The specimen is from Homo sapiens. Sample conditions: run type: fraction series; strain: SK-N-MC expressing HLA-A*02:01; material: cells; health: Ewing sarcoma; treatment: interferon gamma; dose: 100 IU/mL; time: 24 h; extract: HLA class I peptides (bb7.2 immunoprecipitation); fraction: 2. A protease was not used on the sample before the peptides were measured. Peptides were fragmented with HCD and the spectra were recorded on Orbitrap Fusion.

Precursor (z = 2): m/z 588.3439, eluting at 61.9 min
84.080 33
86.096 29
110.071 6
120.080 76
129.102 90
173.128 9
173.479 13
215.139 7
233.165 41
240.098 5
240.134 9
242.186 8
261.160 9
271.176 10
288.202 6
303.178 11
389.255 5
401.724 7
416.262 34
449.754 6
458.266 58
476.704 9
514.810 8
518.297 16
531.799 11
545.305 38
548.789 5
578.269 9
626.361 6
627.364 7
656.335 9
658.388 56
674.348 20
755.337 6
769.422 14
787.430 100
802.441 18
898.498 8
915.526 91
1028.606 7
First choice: FLKEIEQRL 99%
Chemical formula: C54H90N14O15
Intensity explained: 72%
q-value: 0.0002
From protein: FERM, ARHGEF and pleckstrin domain-containing protein 1 (FARP1, Q9Y4F1)
Protein's organism: Homo sapiens
Observed mass: 1174.673 Da
Stretches of unproven order: R8-L9
Peaks accounted for: 84.080 -> immonium K-NH3 | 86.096 -> immonium L/I | 120.080 -> immonium F | 233.165 -> a(2) | 242.186 -> int(LK) | 261.160 -> b(2) | 271.176 -> y(2)-NH3 | 288.202 -> y(2) | 389.255 -> b(3) | 416.262 -> y(3) | 449.754 -> y(7)-NH3++ | 458.266 -> y(7)++ | 514.810 -> y(8)++ | 518.297 -> b(4) | 545.305 -> y(4) | 658.388 -> y(5) | 769.422 -> y(6)-H2O | 787.430 -> y(6) | 898.498 -> y(7)-NH3 | 915.526 -> y(7) | 1028.606 -> y(8)